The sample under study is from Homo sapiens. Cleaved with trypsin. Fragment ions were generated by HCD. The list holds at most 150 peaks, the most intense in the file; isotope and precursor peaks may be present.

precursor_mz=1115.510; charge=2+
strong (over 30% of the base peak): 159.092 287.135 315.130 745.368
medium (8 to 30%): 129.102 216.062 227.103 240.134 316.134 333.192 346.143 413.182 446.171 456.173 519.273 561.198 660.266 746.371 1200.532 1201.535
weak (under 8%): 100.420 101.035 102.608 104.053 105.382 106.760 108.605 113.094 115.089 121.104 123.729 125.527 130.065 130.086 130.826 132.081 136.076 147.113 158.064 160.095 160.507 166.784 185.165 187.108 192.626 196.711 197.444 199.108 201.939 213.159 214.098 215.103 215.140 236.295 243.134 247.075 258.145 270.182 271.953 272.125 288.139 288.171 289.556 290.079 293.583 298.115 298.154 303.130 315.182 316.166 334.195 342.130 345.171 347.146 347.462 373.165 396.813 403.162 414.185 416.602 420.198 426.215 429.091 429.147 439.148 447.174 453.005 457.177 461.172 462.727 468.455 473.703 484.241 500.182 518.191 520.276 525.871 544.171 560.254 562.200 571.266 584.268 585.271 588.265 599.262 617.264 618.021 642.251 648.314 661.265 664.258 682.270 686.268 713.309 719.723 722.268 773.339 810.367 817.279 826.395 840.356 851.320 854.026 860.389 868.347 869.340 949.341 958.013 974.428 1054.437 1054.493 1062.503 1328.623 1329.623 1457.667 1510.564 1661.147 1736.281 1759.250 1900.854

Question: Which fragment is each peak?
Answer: [(101.035, "b1"), (104.053, "immonium M"), (129.102, "y1-H2O"), (130.086, "y1-NH3"), (147.113, "y1"), (159.092, "immonium W"), (160.095, "immonium W M+1"), (185.165, "internal VI-CO"), (187.108, "internal DV-CO"), (199.108, "internal PE-CO"), (213.159, "internal VI"), (215.103, "internal DV"), (215.140, "internal IE-CO"), (216.062, "b2"), (227.103, "internal PE"), (240.134, "internal EK-H2O"), (243.134, "internal IE"), (247.075, "internal MD"), (258.145, "internal EK"), (287.135, "a3"), (288.139, "a3 M+1"), (315.130, "b3"), (315.182, "y2-H2O"), (316.134, "b3 M+1"), (316.166, "y2-NH3"), (333.192, "y2"), (334.195, "y2 M+1"), (342.130, "internal DPE"), (345.171, "internal WW-CO"), (346.143, "internal DVM"), (347.146, "internal DVM M+1"), (373.165, "internal WW"), (413.182, "internal PEW"), (414.185, "internal PEW M+1"), (446.171, "b4"), (447.174, "b4 M+1"), (456.173, "internal PEND"), (457.177, "internal PEND M+1"), (461.172, "internal DVMD"), (484.241, "internal EKPE"), (519.273, "y3"), (520.276, "y3 M+1"), (561.198, "b5"), (562.200, "b5 M+1"), (599.262, "internal PEWW"), (642.251, "b6-H2O"), (648.314, "y4"), (660.266, "b6"), (661.265, "b6 M+1"), (682.270, "internal PENDPE"), (745.368, "y5"), (746.371, "y5 M+1"), (860.389, "y6"), (974.428, "y7"), (1200.532, "y9"), (1201.535, "y9 M+1"), (1328.623, "y10"), (1329.623, "y10 M+1"), (1457.667, "y11")]

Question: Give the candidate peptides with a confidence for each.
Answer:
  (carb)-GDVMDVIEKPENDPEWWK, 0.99